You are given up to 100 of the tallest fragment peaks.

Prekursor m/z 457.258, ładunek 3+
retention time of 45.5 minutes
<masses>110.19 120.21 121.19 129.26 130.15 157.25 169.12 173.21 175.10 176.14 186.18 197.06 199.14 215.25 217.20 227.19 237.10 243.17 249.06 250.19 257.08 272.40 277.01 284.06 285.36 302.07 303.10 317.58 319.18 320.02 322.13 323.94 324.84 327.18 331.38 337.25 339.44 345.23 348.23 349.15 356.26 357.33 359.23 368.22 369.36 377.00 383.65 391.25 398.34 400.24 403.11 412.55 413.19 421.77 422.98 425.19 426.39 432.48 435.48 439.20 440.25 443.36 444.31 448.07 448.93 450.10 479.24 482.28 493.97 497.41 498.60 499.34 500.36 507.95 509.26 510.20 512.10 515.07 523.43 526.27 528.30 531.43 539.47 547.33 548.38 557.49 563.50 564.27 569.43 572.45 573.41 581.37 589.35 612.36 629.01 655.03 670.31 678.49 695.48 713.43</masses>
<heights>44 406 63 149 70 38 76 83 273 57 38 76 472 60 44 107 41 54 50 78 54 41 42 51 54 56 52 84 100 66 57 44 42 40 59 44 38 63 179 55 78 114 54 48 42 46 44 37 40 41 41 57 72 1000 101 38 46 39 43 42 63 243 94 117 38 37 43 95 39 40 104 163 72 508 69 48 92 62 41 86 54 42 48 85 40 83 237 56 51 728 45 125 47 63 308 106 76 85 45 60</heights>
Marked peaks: 175.10: y(1); 499.34: y(4); 695.48: y(6); 348.23: y(6)^2; 421.77: y(7)^2; 507.95: y(9)^2; 572.45: y(10)^2; 629.01: y(11)^2; 227.19: b(2); 356.26: b(3); 528.30: b(5); 482.28: y(4)-NH3; 581.37: y(5)-NH3; 563.50: y(10)-H2O^2; 199.14: a(2); 120.21: imm. F; 500.36: y(4) 13C
Possible peptides:
#1 IIEGDFPVPARR	0.99
PTMs: none | Calculated monoisotopic mass: 1368.7514 Da | Neutral mass: 1368.752 Da | Residues whose order the peaks leave open: G4-D5, P7-V8, P9-R11

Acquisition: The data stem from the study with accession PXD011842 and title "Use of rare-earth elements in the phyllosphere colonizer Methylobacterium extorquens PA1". Species of origin: Methylorubrum extorquens PA1. Sample conditions: strain: PA1; material: bacterial cells. Digestion of the proteins employed trypsin. How were the spectra acquired? On Orbitrap Fusion, using HCD. Expect fragment mass errors of up to 0.5 m/z.